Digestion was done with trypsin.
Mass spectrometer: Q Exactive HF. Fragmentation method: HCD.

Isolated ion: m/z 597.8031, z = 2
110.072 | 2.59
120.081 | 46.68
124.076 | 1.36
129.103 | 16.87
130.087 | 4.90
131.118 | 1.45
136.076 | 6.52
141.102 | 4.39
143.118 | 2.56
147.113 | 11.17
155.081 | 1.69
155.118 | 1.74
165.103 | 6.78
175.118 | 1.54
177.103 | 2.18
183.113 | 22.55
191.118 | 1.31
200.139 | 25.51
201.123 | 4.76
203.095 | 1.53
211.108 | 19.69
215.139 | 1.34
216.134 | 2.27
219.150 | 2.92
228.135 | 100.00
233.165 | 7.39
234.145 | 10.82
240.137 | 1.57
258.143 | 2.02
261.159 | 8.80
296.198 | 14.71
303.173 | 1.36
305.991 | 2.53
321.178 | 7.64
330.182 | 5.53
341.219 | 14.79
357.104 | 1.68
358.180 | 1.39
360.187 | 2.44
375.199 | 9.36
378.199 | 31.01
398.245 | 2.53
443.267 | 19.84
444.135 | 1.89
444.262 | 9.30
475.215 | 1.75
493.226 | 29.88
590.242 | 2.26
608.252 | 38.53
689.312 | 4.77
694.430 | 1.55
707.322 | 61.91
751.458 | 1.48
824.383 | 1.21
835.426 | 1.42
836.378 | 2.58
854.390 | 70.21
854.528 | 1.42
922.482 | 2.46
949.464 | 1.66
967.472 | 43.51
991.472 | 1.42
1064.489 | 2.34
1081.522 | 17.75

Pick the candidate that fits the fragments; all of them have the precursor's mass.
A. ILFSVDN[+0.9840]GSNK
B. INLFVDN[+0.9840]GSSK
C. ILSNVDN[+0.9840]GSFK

The answer is B.

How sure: 99%
Labelled peaks: 147.113 y1 | 234.145 y2 | 321.178 y3 | 378.199 y4 | 493.226 y5 | 608.252 y6 | 707.322 y7 | 854.390 y8 | 967.472 y9 | 1081.522 y10 | 228.135 b2 | 341.219 b3 | 129.103 y1-H2O | 130.087 y1-NH3 | 216.134 y2-H2O | 360.187 y4-H2O | 475.215 y5-H2O | 590.242 y6-H2O | 689.312 y7-H2O | 836.378 y8-H2O | 949.464 y9-H2O | 1064.489 y10-NH3 | 211.108 b2-NH3 | 200.139 a2 | 233.165 int LF-CO | 261.159 int LF | 120.081 F immonium